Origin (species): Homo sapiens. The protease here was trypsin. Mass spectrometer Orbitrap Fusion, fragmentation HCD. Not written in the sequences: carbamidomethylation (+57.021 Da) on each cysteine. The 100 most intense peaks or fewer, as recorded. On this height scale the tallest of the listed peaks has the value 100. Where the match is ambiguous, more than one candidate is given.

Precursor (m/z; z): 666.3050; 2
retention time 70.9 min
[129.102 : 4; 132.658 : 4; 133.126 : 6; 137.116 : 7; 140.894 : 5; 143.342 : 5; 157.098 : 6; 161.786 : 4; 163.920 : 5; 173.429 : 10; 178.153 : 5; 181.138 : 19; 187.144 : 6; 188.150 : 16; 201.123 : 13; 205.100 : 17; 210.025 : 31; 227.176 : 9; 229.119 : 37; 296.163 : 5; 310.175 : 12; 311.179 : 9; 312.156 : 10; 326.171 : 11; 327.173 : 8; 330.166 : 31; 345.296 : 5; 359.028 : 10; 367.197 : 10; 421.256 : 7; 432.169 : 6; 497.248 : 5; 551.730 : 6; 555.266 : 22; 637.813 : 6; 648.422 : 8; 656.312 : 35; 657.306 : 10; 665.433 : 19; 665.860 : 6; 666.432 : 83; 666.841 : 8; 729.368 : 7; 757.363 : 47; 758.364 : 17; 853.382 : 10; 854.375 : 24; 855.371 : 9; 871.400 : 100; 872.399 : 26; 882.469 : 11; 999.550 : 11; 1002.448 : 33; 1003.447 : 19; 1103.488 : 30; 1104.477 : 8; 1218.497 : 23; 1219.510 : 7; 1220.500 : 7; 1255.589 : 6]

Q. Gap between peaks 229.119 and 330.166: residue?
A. The difference is 101.047, which corresponds to threonine (T), residue mass 101.048.

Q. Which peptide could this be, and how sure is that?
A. LDTMNTTCVDR(+6) [0.99]

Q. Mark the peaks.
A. 181.138 -> y1+ +R(+6), 296.163 -> y2+ +D, 555.266 -> y4+ +CV, 656.312 -> y5+ +T, 757.363 -> y6+ +T, 871.400 -> y7+ +N, 1002.448 -> y8+ +M, 1103.488 -> y9+ +T, 1218.497 -> y10+ +D, 229.119 -> b2+ +LD, 330.166 -> b3+ +T, 853.382 -> y7-H2O+, 854.375 -> y7-NH3+, 312.156 -> b3-H2O+, 201.123 -> a2+, 657.306 -> p-H2O++, 758.364 -> y6+ M+1, 855.371 -> y7-NH3+ M+1, 872.399 -> y7+ M+1, 1003.447 -> y8+ M+1, 1219.510 -> y10+ M+1

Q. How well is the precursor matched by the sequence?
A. Calculated m/z 666.3049 implies an error of +0.1 ppm.

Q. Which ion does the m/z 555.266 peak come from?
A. At m/z 555.266: y4+, corresponding to the last 4 residues (CVDR), charge 1+.

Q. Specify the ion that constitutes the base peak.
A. The annotation at m/z 871.400 is y7+, which stands for the last 7 residues (NTTCVDR), charge 1+.